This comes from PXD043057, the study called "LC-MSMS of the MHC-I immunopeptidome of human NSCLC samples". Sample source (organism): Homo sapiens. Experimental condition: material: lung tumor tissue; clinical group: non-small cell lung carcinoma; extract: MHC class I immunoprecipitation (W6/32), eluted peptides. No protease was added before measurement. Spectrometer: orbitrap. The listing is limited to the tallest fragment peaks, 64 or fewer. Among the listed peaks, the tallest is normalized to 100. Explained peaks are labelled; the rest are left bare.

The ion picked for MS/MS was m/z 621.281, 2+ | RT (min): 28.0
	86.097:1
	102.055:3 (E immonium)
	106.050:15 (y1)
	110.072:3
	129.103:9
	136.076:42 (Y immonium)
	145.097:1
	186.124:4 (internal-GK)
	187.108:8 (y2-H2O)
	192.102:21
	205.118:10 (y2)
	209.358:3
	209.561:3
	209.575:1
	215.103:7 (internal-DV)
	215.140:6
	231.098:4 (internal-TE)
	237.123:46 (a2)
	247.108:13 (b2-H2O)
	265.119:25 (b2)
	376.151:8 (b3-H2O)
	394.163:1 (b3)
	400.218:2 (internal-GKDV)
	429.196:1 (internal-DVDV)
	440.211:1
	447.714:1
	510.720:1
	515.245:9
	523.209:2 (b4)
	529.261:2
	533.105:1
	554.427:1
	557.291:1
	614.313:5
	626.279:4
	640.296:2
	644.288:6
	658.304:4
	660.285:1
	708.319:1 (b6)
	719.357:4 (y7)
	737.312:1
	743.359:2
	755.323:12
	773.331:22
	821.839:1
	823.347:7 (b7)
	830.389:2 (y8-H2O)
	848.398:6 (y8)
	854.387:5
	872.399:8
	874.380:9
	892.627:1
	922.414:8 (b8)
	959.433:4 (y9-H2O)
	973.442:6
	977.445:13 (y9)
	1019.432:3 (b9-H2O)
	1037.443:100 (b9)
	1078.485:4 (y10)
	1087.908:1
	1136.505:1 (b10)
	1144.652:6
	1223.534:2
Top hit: YTEEGKDVDVS
Conf.: 99%
Modified residues: none
Molecular formula: C52H80N12O23
Theoretical neutral mass: 1240.5459 Da
Backbone bonds with an ion: 9 of 10
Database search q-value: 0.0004
From protein: Transcriptional repressor CTCF (CTCF, P49711)
Position in protein: 214-224